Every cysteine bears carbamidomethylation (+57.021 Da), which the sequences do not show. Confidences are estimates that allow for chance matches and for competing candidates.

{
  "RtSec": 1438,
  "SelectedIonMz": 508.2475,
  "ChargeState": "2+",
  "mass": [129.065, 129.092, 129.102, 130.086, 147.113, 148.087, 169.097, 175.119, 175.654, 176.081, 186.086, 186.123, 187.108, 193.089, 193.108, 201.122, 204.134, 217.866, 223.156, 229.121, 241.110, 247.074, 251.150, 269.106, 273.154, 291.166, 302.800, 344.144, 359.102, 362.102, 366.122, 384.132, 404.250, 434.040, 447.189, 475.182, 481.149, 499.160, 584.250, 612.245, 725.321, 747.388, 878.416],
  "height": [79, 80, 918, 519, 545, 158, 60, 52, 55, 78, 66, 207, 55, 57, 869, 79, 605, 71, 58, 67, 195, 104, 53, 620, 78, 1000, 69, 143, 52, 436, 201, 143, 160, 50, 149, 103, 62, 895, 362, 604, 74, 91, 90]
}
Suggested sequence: HMDDIISGK
Estimated probability: 99%
PTMs: none; Theoretical neutral mass: 1014.4804 Da; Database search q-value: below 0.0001; Source protein: Ketol-acid reductoisomerase (NADP(+)) (ilvC, B4F1U6); Taxon: Proteus mirabilis
Peak identities: y1-H2O = 129.102; y1-NH3 = 130.086; y1 = 147.113; y2-H2O = 186.123; y2-NH3 = 187.108; IS internal = 201.122; y2 = 204.134; a2 = 241.110; MD internal = 247.074; b2 = 269.106; y3-H2O = 273.154; y3 = 291.166; DDI internal = 344.144; MDD internal = 362.102; b3-H2O = 366.122; b3 = 384.132; y4 = 404.250; MDDI internal = 475.182; b4-H2O = 481.149; b4 = 499.160; a5 = 584.250; b5 = 612.245; b6 = 725.321; y7 = 747.388

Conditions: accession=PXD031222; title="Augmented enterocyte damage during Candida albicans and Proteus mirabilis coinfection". The study's record names Candida albicans and Proteus mirabilis HI4320. Sample details: strain: HI4320; medium: KBM cell culture medium; treatment: none (unconditioned medium); time: 5 h. The peptides come from proteins digested with trypsin. Spectrometer: Q Exactive HF.